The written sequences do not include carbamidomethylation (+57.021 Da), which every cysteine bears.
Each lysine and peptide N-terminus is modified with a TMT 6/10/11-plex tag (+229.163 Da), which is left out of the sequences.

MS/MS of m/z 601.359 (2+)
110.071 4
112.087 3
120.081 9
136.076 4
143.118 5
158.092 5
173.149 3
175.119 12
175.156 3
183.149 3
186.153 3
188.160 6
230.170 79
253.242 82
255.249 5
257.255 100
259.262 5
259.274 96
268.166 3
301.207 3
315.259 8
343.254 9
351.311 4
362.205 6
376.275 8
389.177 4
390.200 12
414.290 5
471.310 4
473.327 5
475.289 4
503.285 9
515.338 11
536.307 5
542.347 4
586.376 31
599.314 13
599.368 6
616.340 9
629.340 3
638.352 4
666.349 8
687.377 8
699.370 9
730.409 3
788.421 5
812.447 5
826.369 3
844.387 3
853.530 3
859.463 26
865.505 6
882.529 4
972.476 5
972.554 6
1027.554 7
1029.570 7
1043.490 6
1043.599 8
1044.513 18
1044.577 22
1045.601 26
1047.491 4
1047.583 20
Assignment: IATAPLGSSR - 0.99
PTMs: only the fixed ones | Molecular formula: C49[13C]4H93N14[15N]O16 | Share of listed intensity explained: 29% | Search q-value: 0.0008 | Observed mass: 1200.703 Da
Fragment assignments: 112.087: immonium R-NH3, 158.092: y1-NH3, 175.119: y1, 230.170: tag ion, 315.259: a1, 343.254: b1, 389.177: y4-NH3, 414.290: b2, 515.338: b3, 586.376: b4, 599.314: y6-NH3, 616.340: y6, 687.377: y7, 788.421: y8, 853.530: b7, 859.463: y9
Apparently also in the isolation window: AVAAGMPK, 2+, precursor 601.87. Ions: 376.275: y1, 471.310: b3, 473.327: y2, 542.347: b4, 599.368: b5, 730.409: b6

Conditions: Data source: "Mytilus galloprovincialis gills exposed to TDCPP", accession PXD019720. The sample was sourced from Mytilus galloprovincialis. Gill proteins extracted in urea/thiourea/CHAPS, pooled (4 gills), acetone-precipitated, reduced, alkylated, trypsin-digested, TMT6plex-labelled, high-pH reversed-phase fractionated (8 fractions); nanoLC-MS/MS on an LTQ Orbitrap Elite. The protease here was trypsin. Source instrument: LTQ Orbitrap Elite.